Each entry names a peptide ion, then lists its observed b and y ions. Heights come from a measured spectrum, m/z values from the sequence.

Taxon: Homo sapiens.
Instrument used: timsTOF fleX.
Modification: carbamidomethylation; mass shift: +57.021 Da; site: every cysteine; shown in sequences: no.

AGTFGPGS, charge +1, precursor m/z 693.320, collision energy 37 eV
BEGIN PEAKS
pk 260.124 84 y3
pk 317.146 100 y4
pk 377.182 18 b4
pk 434.203 83 b5
pk 464.214 65 y5
pk 565.262 62 y6
pk 588.278 61 b7
END PEAKS

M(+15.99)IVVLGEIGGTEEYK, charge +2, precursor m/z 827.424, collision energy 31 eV
BEGIN PEAKS
pk 310.176 21 y2
pk 439.219 58 y3
pk 459.264 86 b4
pk 568.261 33 y4
pk 572.348 100 b5
pk 726.330 40 y6
pk 758.412 42 b7
pk 783.352 51 y7
pk 871.496 64 b8
pk 896.436 28 y8
pk 928.517 43 b9
pk 1025.479 50 y9
pk 1082.500 28 y10
pk 1195.584 76 y11
pk 1294.652 26 y12
END PEAKS

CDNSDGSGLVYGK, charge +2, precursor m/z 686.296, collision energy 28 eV
BEGIN PEAKS
pk 276.065 100 b2
pk 367.198 10 y3
pk 466.266 58 y4
pk 636.372 76 y6
pk 649.188 89 b6
pk 723.404 64 y7
pk 895.452 82 y9
pk 906.326 20 b9
END PEAKS

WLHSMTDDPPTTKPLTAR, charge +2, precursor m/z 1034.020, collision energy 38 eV
BEGIN PEAKS
pk 557.341 79 y5
pk 871.377 83 b7
pk 986.404 19 b8
pk 1081.636 100 y10
pk 1196.663 72 y11
END PEAKS

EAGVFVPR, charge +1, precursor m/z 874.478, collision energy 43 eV
BEGIN PEAKS
pk 272.172 48 y2
pk 357.177 42 b4
pk 504.245 68 b5
pk 603.314 73 b6
pk 674.398 20 y6
pk 745.436 100 y7
END PEAKS

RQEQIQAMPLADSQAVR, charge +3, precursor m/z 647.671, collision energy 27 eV
BEGIN PEAKS
pk 392.209 100 b6(2+)
pk 414.210 19 b3
pk 427.728 92 b7(2+)
pk 478.762 58 y9(2+)
pk 541.774 46 b9(2+)
pk 542.268 51 b4
pk 544.282 59 y10(2+)
pk 598.316 28 b10(2+)
pk 633.835 35 b11(2+)
pk 643.830 40 y12(2+)
pk 655.352 35 b5
pk 675.342 44 y6
pk 734.864 35 b13(2+)
pk 746.379 59 y7
pk 783.411 28 b6
pk 854.448 22 b7
pk 859.463 33 y8
pk 956.516 29 y9
pk 985.488 21 b8
pk 1087.556 21 y10
pk 1158.594 21 y11
pk 1286.652 9 y12
END PEAKS

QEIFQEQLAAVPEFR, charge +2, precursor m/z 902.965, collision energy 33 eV
BEGIN PEAKS
pk 258.108 66 b2
pk 371.193 54 b3
pk 518.261 61 b4
pk 548.283 100 y4
pk 647.351 43 y5
pk 718.388 17 y6
pk 775.362 27 b6
pk 789.425 33 y7
pk 903.421 83 b7
pk 1030.568 21 y9
pk 1158.579 37 b10
pk 1159.611 18 y10
pk 1257.647 19 b11
pk 1287.669 13 y11
END PEAKS